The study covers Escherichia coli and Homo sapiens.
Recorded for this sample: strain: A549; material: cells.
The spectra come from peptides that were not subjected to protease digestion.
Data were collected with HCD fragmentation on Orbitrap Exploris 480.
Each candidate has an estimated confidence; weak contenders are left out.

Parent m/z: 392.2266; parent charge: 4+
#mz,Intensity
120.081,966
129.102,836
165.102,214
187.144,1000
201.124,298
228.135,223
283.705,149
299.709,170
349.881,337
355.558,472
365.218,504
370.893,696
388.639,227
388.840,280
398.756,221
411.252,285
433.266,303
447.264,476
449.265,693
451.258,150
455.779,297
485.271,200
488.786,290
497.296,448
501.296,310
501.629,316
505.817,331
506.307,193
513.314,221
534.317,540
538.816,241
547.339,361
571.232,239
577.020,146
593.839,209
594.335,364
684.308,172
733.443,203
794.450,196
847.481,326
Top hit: TLFQTKNSVMRKL [0.90]
Elemental formula: C69H120N20O19S
Calculated mass: 1564.8759 Da
Bond coverage: 5 of 12
Source protein: CTP synthase 1 (CTPS1, P17812)
Location: 455-467
Neutral mass: 1564.877 Da
Order not fixed by the main ion series: T1-L2, F3-Q4, T5-K6, S8-V9, M10-L13
Fragment matches:
y4: 547.339
y6 +SV: 733.443
y7 +N: 847.481
y9++ +TK: 538.816
y11+++ +FQ: 451.258
y10-H2O++: 593.839
y10-NH3++: 594.335
a2: 187.144
immonium F: 120.081